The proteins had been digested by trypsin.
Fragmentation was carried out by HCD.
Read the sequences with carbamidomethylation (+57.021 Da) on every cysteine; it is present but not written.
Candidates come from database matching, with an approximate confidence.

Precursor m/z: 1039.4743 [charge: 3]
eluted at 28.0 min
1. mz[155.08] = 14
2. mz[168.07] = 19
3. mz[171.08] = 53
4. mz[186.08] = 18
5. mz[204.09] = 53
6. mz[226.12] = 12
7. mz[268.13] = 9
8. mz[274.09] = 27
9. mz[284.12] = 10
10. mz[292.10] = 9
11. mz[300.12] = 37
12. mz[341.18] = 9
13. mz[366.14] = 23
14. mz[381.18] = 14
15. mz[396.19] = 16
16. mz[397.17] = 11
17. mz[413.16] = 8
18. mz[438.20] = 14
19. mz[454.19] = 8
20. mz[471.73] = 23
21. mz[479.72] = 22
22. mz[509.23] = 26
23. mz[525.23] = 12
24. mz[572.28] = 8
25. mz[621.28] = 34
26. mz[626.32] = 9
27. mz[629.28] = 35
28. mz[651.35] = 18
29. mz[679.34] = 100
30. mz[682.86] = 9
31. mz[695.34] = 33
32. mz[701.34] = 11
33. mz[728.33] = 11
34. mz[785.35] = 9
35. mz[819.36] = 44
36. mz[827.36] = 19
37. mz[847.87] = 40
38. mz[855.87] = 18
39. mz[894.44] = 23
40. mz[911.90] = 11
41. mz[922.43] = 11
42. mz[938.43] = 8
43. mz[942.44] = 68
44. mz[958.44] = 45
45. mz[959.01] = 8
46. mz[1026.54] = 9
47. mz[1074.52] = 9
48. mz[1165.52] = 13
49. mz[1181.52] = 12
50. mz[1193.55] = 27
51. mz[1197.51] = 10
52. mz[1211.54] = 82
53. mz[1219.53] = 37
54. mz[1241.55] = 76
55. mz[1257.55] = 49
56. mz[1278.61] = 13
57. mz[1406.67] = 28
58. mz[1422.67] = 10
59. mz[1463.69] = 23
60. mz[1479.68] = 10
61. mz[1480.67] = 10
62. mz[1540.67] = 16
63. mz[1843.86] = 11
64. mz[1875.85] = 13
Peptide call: GLP(ox)GPP(ox)GAP(ox)GP(ox)QGFQGPP(ox)GEP(ox)GEP(ox)GASGPMGPR (30%)
Precursor neutral mass: 3115.401 Da
Assignments:
701.34	y7
942.44	y10
471.73	y10^2
1241.55	y13
621.28	y13^2
1540.67	y16
819.36	y17^2
847.87	y18^2
911.90	y19^2
1219.53	y25^2
341.18	b4
679.34	b8
1422.67	b15
1479.68	b16
1875.85	b20
651.35	a8
268.13	int(P(ox)GP)
284.12	int(P(ox)GP(ox))
300.12	int(P(ox)GE)
381.18	int(P(ox)GPP(ox))
396.19	int(QGPP(ox))
397.17	int(PP(ox)GE)
413.16	int(P(ox)GEP(ox))
438.20	int(P(ox)GPP(ox)G)
509.23	int(P(ox)GPP(ox)GA)
525.23	int(P(ox)GAP(ox)GP(ox))